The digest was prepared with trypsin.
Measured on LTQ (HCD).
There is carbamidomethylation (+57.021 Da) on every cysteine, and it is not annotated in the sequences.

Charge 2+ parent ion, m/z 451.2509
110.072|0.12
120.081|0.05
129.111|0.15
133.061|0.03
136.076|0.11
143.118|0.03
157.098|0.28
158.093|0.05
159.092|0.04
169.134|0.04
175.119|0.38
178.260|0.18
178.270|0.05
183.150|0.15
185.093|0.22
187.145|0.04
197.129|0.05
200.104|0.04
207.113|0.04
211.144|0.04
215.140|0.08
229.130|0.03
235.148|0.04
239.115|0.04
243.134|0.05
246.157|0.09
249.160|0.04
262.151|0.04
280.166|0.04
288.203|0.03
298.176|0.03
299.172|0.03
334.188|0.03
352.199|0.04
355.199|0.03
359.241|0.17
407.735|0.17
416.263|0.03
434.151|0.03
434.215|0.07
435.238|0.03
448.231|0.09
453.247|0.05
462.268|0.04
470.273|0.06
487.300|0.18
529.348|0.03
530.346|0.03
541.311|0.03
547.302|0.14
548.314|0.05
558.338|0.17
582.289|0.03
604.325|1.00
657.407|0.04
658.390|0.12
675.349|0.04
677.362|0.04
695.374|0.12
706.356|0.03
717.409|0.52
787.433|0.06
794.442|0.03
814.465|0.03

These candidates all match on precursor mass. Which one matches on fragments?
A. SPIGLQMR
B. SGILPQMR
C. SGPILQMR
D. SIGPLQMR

A
Counting the matched b and y ions gives 10 for A, 4 for B, 6 for C and 6 for D.

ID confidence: very high
Fragment assignments: 157.10 -> a2; 158.09 -> y1-NH3; 175.12 -> y1; 183.15 -> internal PI-CO; 185.09 -> b2; 211.14 -> internal PI; 280.17 -> b3-H2O; 298.18 -> b3; 299.17 -> internal GLQ; 355.20 -> b4; 407.74 -> y7(2+); 434.22 -> y3; 547.30 -> y4; 604.33 -> y5; 717.41 -> y6; 814.47 -> y7
Looks chimeric with: LTHTIEVAQIAR, 3+, precursor 451.26. Ions: 215.14 -> b2; 246.16 -> y2; 352.20 -> b3; 359.24 -> y3; 453.25 -> b4; 487.30 -> y4; 558.34 -> y5; 657.41 -> y6; 695.37 -> b6; 794.44 -> b7